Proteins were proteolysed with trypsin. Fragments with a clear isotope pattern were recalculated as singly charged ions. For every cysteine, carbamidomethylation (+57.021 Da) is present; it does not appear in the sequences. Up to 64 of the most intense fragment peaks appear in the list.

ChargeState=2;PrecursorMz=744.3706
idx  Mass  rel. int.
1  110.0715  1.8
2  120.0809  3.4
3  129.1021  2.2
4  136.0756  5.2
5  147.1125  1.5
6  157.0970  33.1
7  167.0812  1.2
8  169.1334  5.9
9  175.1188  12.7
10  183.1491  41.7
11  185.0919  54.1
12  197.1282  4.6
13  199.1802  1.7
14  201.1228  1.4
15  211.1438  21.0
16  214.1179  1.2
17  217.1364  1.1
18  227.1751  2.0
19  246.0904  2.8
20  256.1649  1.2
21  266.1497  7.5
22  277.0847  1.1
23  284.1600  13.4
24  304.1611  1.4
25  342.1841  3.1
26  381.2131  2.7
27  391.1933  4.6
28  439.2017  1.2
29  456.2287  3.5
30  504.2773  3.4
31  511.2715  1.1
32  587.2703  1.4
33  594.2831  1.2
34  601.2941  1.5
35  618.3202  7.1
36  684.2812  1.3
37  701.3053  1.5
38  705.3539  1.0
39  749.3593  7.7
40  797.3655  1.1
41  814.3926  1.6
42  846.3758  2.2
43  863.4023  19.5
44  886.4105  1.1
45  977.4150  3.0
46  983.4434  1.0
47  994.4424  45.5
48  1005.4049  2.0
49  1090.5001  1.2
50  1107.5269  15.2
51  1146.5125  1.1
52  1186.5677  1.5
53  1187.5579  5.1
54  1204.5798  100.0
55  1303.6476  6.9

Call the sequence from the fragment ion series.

Precursor: m/z 744.3706; charge: 2+; neutral mass: 1486.727 Da.

y series, read from the C-terminus, beginning at water plus a proton (19.018):
y1 175.1188: +156.1010 = R
y2 304.1611: +129.0423 = E
y3 391.1933: +87.0322 = S
y4 504.2773: +113.0840 = L/I
y5 618.3202: +114.0429 = N
y6 749.3593: +131.0391 = M
y7 863.4023: +114.0430 = N
y8 994.4424: +131.0401 = M
y9 1107.5269: +113.0845 = L/I
y10 1204.5798: +97.0529 = P
y11 1303.6476: +99.0678 = V
End of the y ladder to MH+: 184.09 = a gap consistent with P + S

b ladder, starting at 1.007 for a proton, read from the N-terminus:
b2 185.0919: +184.0846 = a gap consistent with P + S
b3 284.1600: +99.0681 = V
b4 381.2131: +97.0531 = P

What the steps support is [184.0846]VPLMNMNLSER; they leave the rest open. Read L as L or I.

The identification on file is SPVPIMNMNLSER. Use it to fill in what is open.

SP weighs 184.085, for the gap of 184.0846.
The peptide's calculated mass is 1486.727 Da.

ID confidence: 0.99
Annotation: 157.0970 [a2+], 167.0812 [b2-H2O+], 169.1334 [int. PV-CO], 175.1188 [y1+], 183.1491 [int. PI-CO], 185.0919 [b2+], 197.1282 [int. PV], 201.1228 [int. LS], 211.1438 [int. PI], 246.0904 [int. MN], 256.1649 [a3+], 266.1497 [b3-H2O+], 284.1600 [b3+], 304.1611 [y2+], 342.1841 [int. PIM], 381.2131 [b4+], 391.1933 [y3+], 456.2287 [int. PIMN], 504.2773 [y4+], 587.2703 [int. PIMNM], 594.2831 [y10-NH3++], 601.2941 [y5-NH3+], 618.3202 [y5+], 701.3053 [int. PIMNMN], 749.3593 [y6+], 846.3758 [y7-NH3+], 863.4023 [y7+], 977.4150 [y8-NH3+], 994.4424 [y8+], 1090.5001 [y9-NH3+], 1107.5269 [y9+], 1186.5677 [y10-H2O+], 1187.5579 [y10-NH3+], 1204.5798 [y10+], 1303.6476 [y11+]